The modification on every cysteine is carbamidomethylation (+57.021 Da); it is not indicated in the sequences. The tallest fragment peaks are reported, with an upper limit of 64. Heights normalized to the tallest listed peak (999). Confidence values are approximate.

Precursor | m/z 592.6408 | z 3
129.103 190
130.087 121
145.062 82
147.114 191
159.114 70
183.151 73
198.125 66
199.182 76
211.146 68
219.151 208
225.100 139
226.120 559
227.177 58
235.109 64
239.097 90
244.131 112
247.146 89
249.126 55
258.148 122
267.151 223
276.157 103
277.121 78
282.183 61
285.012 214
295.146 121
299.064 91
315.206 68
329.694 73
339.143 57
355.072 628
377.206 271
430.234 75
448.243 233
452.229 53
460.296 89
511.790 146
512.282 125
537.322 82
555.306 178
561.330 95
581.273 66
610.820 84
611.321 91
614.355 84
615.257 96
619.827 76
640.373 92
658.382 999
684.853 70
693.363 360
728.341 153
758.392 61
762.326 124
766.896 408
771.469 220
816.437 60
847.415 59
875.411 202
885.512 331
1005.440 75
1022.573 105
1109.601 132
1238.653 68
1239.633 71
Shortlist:
1) GSVFFESHNLPLATEK (0.99)
Elemental formula: C81H122N20O25
Theoretical neutral mass: 1774.8890 Da
Error: +6.5 ppm
Matched intensity: 72%
Cleavages seen: 14 of 15
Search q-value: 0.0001
Neutral mass: 1774.901 Da
Stretches of unproven order: G1-S2
What each peak is: 658.382 (y6) | 226.120 (b3-H2O) | 766.896 (y13^2) | 693.363 (y12^2) | 885.512 (y8) | 377.206 (y3) | 448.243 (y4) | 267.151 (int FF-CO) | 771.469 (y7) | 219.151 (int VF-CO) | 147.114 (y1) | 129.103 (y1-H2O) | 555.306 (y10^2) | 511.790 (y9^2) | 225.100 (int SH) | 1109.601 (y10) | 258.148 (y2-H2O) | 130.087 (y1-NH3) | 295.146 (int FF) | 244.131 (b3) | 1022.573 (y9) | 276.157 (y2) | 561.330 (y5) | 640.373 (y6-H2O) | 611.321 (y11-H2O^2 13C) | 247.146 (int VF) | 610.820 (y11-H2O^2) | 145.062 (b2) | 277.121 (int FE) | 619.827 (y11^2) | 430.234 (y4-H2O) | 183.151 (int LP-CO) | 329.694 (y6^2) | 684.853 (y12-NH3^2) | 211.146 (int LP) | 1238.653 (y11) | 282.183 (int PLA) | 816.437 (y14^2) | 339.143 (int SHN) | 249.126 (int FE-CO) | 452.229 (int SHNL)

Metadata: Organisms in this study: Ixodes scapularis and Oryctolagus cuniculus. Peptides were produced with trypsin as the protease. Instrument = Q Exactive HF.